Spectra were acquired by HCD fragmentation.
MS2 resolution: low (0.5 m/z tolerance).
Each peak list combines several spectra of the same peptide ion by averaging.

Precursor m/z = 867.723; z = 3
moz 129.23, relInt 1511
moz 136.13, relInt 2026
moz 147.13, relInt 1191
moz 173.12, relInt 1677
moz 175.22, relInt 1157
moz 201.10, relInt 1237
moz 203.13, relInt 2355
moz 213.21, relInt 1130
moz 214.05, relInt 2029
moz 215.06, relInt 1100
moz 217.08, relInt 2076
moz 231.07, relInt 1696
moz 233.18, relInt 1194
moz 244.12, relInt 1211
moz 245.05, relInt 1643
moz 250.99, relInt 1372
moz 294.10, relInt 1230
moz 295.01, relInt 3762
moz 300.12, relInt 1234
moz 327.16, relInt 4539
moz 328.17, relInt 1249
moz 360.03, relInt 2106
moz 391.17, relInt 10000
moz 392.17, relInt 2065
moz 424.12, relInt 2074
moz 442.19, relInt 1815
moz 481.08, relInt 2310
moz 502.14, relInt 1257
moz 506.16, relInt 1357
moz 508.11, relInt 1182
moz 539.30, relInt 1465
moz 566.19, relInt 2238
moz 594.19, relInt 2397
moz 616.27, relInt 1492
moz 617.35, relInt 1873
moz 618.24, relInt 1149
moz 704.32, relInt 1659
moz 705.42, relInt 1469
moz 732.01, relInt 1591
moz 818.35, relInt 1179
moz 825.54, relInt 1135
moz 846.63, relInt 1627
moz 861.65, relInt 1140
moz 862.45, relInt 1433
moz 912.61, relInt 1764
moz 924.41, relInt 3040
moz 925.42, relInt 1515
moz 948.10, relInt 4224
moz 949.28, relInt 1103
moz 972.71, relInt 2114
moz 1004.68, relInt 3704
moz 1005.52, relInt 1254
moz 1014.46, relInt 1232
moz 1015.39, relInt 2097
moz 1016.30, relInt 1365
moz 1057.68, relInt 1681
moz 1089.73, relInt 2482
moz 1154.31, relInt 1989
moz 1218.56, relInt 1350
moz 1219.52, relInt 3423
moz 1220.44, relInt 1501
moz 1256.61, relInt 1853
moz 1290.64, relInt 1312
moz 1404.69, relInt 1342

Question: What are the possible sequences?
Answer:
  M(ox)M(ox)EGIIATSYNEGDKFYIDPM(ox)K, secure

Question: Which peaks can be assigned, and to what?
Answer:
391.17,y3
948.10,y16²⁺
295.01,b2
1004.68,y17²⁺
1089.73,y19²⁺
594.19,b5
481.08,b4
566.19,a5
424.12,b3
392.17,y3 13C
136.13,Imm-Y
1154.31,y20²⁺ or b20²⁺
912.61,y15²⁺
506.16,y4
294.10,y2
147.13,y1
818.35,y13²⁺